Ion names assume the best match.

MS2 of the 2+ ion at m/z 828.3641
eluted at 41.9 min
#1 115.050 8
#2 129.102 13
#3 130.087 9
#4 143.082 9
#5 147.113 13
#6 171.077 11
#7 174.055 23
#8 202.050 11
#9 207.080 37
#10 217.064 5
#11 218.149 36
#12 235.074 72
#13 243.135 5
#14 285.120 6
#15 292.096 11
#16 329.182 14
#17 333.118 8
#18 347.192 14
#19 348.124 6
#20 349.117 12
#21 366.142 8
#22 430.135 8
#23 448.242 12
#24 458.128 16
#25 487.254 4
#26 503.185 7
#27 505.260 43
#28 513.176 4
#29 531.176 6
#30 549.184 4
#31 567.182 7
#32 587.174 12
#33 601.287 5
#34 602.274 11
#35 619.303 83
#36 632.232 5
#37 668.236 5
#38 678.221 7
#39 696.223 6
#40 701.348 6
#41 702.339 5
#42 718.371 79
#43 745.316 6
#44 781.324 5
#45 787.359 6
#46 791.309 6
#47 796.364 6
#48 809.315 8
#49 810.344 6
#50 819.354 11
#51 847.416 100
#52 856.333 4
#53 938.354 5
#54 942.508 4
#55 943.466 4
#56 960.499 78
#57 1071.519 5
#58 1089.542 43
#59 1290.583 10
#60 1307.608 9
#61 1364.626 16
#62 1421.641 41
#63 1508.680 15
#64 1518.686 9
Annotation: [(147.113, "y1"), (218.149, "y2"), (347.192, "y3"), (448.242, "y4"), (505.260, "y5"), (619.303, "y6"), (718.371, "y7"), (847.416, "y8"), (960.499, "y9"), (1089.542, "y10"), (1307.608, "y11"), (1364.626, "y12"), (1421.641, "y13"), (1508.680, "y14"), (235.074, "b2"), (292.096, "b3"), (349.117, "b4"), (567.182, "b5"), (696.223, "b6"), (809.315, "b7"), (938.354, "b8"), (129.102, "y1-H2O"), (130.087, "y1-NH3"), (329.182, "y3-H2O"), (487.254, "y5-H2O"), (601.287, "y6-H2O"), (602.274, "y6-NH3"), (701.348, "y7-NH3"), (943.466, "y9-NH3"), (1290.583, "y11-NH3"), (171.077, "b2-CH4SO"), (217.064, "b2-H2O"), (285.120, "b4-CH4SO"), (503.185, "b5-CH4SO"), (632.232, "b6-CH4SO"), (678.221, "b6-H2O"), (745.316, "b7-CH4SO"), (791.309, "b7-H2O"), (207.080, "a2"), (668.236, "a6"), (796.364, "precursor-CH4SO²⁺"), (819.354, "precursor-H2O²⁺"), (115.050, "int GG"), (243.135, "int EL"), (333.118, "int GGW[Dioxidation]")]
Peptide call: M[Oxidation]SGGW[Dioxidation]ELEVNGTEAK
Reliability: 90%
Elemental formula: C68H106N18O28S
Theoretical neutral mass: 1654.7145 Da
Protein: Complement component 1 Q subcomponent-binding protein, mitochondrial (C1QBP, Q3T0B6)
Residues: 102-116
Protein's organism: Bos taurus
Measured neutral mass: 1654.714 Da
Order not fixed by the main ion series: none

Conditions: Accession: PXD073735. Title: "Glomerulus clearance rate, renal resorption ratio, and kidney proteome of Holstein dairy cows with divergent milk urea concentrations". The sample derives from Bos taurus. Sample details: strain: German Holstein; material: kidney cortex and medulla; medium: total mixed ration, 15% crude protein. Protease used: trypsin. Instrument for these spectra: Q Exactive HF.